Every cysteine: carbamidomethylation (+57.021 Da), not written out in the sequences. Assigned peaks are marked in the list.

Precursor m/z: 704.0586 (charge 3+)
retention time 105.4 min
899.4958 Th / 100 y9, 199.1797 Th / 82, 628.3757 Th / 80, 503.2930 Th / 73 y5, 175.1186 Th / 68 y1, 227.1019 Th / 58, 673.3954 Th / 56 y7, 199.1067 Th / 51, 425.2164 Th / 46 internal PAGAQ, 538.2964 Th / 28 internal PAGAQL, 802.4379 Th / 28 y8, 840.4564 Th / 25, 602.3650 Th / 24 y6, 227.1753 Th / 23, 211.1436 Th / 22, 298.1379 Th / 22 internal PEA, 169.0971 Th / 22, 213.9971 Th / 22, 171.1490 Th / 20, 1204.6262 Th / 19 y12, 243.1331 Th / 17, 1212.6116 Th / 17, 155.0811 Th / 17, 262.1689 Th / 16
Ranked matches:
#1 AALPAGAQLLGFTPEAVGTAVR (fairly confident)
Modifications: none | Chemical formula: C95H156N26O28 | Calculated monoisotopic mass: 2109.1582 Da | Bonds covered: 7 of 21 | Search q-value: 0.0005 | Measured neutral mass: 2109.154 Da | Order taken from the database: A1-L10, G11-T13, G18-V21

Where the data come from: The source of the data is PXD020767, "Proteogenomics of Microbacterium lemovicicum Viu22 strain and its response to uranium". In terms of species, the sample is from Microbacterium sp. LEw-1055. Shotgun proteomics of the bacterium Microbacterium lemovicicum Viu22 exposed to 10 µM uranyl nitrate versus an untreated control, sampled at 30 min, 4 h and 24 h. Proteins were identified against a database derived from the strain's complete genome. The sample: strain: Viu22. The proteins were cleaved with trypsin. Data were collected on Q Exactive HF.